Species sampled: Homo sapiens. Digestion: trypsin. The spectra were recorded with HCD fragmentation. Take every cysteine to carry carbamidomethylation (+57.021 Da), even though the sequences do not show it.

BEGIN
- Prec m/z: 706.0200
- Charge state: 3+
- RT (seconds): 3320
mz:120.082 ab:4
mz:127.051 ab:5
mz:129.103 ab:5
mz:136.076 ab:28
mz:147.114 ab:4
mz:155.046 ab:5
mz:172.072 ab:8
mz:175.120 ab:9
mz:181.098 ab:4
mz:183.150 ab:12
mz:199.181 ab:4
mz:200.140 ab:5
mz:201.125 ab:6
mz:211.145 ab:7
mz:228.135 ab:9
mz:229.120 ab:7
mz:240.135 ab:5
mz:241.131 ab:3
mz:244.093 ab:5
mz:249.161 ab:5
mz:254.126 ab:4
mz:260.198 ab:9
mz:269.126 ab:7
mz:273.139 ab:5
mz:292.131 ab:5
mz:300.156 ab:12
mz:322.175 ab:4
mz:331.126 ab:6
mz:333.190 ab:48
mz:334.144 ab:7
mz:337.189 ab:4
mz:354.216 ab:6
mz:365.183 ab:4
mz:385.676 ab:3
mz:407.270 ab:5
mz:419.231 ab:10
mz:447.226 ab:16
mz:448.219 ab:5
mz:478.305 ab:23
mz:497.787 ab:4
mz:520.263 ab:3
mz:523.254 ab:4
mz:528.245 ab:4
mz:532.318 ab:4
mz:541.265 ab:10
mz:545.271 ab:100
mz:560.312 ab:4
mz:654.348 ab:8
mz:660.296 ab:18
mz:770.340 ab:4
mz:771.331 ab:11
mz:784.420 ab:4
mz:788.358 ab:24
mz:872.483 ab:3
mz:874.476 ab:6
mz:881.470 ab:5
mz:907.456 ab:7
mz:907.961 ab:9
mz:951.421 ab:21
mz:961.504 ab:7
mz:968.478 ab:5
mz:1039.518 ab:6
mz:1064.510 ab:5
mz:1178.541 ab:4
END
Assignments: {"136.076": "imm. Y", "155.046": "b2-NH3", "172.072": "b2", "175.120": "y1", "183.150": "PL-CO internal", "200.140": "LN-CO internal", "201.125": "LS internal", "211.145": "PL internal", "228.135": "LN internal", "229.120": "DI internal", "241.131": "a3", "244.093": "QD internal", "269.126": "b3", "273.139": "y5++", "292.131": "YQ internal", "331.126": "SQD internal", "333.190": "y3", "365.183": "b4-NH3", "385.676": "y7-H2O++", "448.219": "y4", "528.245": "y5-NH3", "541.265": "PLSQD internal", "545.271": "y5", "654.348": "PLSQDI internal", "660.296": "y6", "770.340": "y7-H2O", "771.331": "y7-NH3", "788.358": "y7", "951.421": "y8", "1064.510": "y9", "1178.541": "y10"}
Call: GNPLSQDILNLYQDPDGTR (very strong, 99%)
Modified residues: none
Monoisotopic mass: 2115.0233 Da
Precursor mass error: +7.0 ppm
Share of listed intensity explained: 66%
Cleavages seen: 11 of 18
Protein: CCR4-NOT transcription complex subunit 6-like (CNOT6L, Q96LI5)
Position in protein: 134-152
Protein's organism: Homo sapiens